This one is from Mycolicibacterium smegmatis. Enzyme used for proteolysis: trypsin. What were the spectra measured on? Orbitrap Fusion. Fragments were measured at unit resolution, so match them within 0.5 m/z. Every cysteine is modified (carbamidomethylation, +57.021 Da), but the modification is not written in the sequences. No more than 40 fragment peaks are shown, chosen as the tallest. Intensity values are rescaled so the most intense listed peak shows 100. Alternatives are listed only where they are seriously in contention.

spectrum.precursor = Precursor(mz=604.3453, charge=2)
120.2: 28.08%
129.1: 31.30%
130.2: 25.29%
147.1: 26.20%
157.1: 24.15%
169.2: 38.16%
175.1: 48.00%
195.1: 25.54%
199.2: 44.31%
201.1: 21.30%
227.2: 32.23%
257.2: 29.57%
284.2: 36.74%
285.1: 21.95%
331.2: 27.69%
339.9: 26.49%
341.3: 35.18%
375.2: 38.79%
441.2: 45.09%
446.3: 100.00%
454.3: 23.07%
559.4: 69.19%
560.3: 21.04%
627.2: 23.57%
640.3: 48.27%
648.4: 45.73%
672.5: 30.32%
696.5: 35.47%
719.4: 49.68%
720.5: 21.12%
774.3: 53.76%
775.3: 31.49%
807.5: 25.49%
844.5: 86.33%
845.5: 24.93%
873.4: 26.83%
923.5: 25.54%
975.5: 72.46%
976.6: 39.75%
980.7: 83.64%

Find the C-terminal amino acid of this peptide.
Lysine, K.

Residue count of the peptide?
13 residues long.

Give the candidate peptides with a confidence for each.
GGLGGFAGLFALK [99%]

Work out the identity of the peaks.
980.7,y10
719.4,y7
648.4,y6
129.1,y1-H2O
257.2,a4
120.2,Imm-F
331.2,y3
147.1,y1
923.5,y9
720.5,y7+i

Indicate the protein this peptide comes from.
Phosphoribosylformylglycinamidine cyclo-ligase (purM, A0R4D8), residues 46 to 58.

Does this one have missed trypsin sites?
No site was missed.

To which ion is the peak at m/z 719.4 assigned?
The ion at m/z 719.4 is y7, corresponding to the last 7 residues (AGLFALK), charge 1+.

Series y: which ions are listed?
y1, y3, y6, y7, y9 and y10.